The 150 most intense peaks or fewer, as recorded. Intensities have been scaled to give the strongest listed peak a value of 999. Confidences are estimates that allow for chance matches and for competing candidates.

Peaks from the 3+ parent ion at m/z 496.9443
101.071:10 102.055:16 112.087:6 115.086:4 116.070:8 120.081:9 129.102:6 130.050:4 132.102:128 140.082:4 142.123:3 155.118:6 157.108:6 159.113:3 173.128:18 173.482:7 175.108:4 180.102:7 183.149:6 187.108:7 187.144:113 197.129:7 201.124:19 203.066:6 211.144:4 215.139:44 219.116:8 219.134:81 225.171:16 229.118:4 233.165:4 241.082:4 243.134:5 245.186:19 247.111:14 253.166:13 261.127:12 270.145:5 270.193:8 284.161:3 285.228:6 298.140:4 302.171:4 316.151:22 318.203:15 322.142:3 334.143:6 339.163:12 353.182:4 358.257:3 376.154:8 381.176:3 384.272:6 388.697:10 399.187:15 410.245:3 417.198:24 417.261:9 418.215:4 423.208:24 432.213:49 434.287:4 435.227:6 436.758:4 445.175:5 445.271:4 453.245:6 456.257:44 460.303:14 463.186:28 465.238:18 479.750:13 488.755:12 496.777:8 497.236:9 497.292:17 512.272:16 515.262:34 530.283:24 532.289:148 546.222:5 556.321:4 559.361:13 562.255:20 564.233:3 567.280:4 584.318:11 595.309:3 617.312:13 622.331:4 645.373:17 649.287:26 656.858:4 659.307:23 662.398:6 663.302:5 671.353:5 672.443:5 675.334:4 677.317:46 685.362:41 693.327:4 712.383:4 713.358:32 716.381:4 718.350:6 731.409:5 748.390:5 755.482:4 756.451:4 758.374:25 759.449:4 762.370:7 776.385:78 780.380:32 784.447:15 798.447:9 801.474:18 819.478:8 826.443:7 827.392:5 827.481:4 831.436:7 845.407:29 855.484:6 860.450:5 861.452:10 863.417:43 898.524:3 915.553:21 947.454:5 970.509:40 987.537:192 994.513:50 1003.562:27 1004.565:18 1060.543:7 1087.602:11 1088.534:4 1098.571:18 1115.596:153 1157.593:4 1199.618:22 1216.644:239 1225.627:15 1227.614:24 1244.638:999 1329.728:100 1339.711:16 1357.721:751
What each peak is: 132.102 = y1 +L | 245.186 = y2 +L | 617.312 = y5 +DQE | 270.193 = b2 +RL | 417.261 = b3 +F | 532.289 = b4 +D | 645.373 = b5 +L | 801.474 = b6 +R | 436.758 = b7^2 +A | 987.537 = b8 +D | 1115.596 = b9 +Q | 1244.638 = b10 +E | 1357.721 = b11 +L | 826.443 = y7-H2O | 253.166 = b2-NH3 | 515.262 = b4-NH3 | 784.447 = b6-NH3 | 855.484 = b7-NH3 | 970.509 = b8-NH3 | 1098.571 = b9-NH3 | 1227.614 = b10-NH3 | 1339.711 = b11-H2O | 1087.602 = a9 | 1216.644 = a10 | 1329.728 = a11 | 201.124 = internal DL-CO | 229.118 = internal DL | 243.134 = internal EL | 456.257 = internal DLRA | 101.071 = immonium Q | 102.055 = immonium E | 112.087 = immonium R-NH3 | 120.081 = immonium F
Sequence: RLFDLRADQELL 0.75; RLFDLRADQELI 0.25
Leucine and isoleucine cannot be told apart here.
Precursor neutral mass: 1487.811 Da
Probable second peptide in the scan: TLSDIM[+15.9949]VSL/2 at m/z 497.76, with 215.139 = b2 | 219.134 = y2 | 302.171 = b3 | 318.203 = y3 | 417.198 = b4 | 465.238 = y4 | 530.283 = b5 | 677.317 = b6 | 776.385 = b7 | 780.380 = y7 | 863.417 = b8

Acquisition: Organism: Homo sapiens. The sample: run type: fraction series; strain: SK-N-MC expressing HLA-A*02:01; material: cells; health: Ewing sarcoma; treatment: untreated; extract: HLA class I peptides (bb7.2 immunoprecipitation); fraction: 2. Protease digestion: not performed. Instrument | Orbitrap Fusion.